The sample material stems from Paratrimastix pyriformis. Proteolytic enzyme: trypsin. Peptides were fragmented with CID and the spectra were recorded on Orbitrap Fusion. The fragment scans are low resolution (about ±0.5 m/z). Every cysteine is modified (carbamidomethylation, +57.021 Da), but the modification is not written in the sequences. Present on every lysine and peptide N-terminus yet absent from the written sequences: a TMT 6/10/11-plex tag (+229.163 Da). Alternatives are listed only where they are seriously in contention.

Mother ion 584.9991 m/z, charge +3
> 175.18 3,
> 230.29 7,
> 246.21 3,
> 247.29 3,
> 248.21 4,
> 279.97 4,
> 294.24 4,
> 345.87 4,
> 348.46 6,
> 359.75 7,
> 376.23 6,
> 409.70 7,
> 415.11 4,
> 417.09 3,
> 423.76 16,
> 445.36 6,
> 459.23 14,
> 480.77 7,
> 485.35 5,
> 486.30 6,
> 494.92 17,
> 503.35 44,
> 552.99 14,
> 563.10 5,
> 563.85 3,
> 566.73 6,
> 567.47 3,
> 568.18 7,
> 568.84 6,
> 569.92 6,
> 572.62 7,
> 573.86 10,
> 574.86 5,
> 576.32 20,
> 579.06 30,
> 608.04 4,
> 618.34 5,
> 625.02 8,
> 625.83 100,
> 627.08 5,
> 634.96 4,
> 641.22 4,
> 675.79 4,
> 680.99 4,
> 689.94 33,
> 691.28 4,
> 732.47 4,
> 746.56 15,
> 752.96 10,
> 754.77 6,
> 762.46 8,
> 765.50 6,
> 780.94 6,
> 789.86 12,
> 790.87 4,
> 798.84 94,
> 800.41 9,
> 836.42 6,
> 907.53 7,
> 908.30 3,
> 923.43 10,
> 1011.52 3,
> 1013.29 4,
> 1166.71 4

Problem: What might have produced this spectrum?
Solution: KMQAAFDQLSR
How sure: 99%

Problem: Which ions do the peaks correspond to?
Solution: 175.18 is y1, 503.35 is y4, 618.34 is y5, 765.50 is y6, 836.42 is y7, 907.53 is y8, 1166.71 is y10, 423.76 is b3^2, 459.23 is b4^2, 494.92 is b5^2, 625.83 is b7^2, 689.94 is b8^2, 746.56 is b9^2, 789.86 is b10^2, 485.35 is y4-H2O, 579.06 is prec-H2O^3